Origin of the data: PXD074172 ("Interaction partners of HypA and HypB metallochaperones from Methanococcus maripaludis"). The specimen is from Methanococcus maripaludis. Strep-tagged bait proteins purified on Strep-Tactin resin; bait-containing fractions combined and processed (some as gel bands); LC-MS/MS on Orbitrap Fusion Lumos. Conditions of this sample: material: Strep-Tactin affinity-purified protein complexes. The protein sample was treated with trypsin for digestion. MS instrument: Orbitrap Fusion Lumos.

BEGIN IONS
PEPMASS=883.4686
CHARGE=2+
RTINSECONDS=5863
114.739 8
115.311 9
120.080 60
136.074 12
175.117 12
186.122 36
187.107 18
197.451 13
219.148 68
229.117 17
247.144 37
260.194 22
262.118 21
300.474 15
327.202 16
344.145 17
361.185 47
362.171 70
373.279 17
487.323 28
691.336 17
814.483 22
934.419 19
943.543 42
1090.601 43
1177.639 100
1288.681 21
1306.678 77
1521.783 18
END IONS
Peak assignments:
m/z 120.080: imm. F
m/z 219.148: a2
m/z 229.117: int VE
m/z 247.144: b2
m/z 260.194: y2
m/z 262.118: int FN
m/z 327.202: int LVN
m/z 361.185: b3
m/z 373.279: y3
m/z 487.323: y4
m/z 934.419: b8-H2O
m/z 943.543: y8
m/z 1090.601: y9
m/z 1177.639: y10
m/z 1288.681: y11-H2O
m/z 1306.678: y11
Suggested sequence: VFNVESFEDLVNLLK
Confidence: 0.99
Mods: none
Calculated monoisotopic mass: 1764.9298 Da
Backbone bonds with an ion: 9 of 14
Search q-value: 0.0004